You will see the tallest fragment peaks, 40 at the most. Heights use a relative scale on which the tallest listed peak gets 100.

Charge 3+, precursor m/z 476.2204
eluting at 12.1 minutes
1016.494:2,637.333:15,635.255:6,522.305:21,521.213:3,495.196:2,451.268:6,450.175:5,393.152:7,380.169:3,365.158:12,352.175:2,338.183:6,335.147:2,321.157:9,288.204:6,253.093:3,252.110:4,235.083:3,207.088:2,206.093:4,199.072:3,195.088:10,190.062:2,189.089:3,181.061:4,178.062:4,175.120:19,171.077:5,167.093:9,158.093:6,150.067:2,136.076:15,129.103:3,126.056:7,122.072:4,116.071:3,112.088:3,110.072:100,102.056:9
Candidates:
1. ESGHGANHDALYR, 0.99
Theoretical neutral mass: 1425.6385 Da; Precursor error: +0.6 ppm; Intensity explained: 80%; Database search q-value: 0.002; Specificity: one end was not made by the enzyme; Residues whose order the peaks leave open: E1-H4, G5-H8
Ion assignments: H immonium 110.07; y4 522.31; y1 175.12; y5 637.33; Y immonium 136.08; internal GH 195.09; internal GH-CO 167.09; y2-NH3 321.16; a1 102.06; b4-H2O 393.15; y3 451.27; y2 338.18; y1-NH3 158.09; b7-H2O 635.26; b5-H2O 450.18; internal NH 252.11; a2 189.09; b6-H2O 521.21; internal HGAN 380.17; internal HD 253.09; b2-H2O 199.07; R-NH3 immonium 112.09; y9 1016.49

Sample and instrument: Proteins were digested with trypsin. Fragmented using HCD.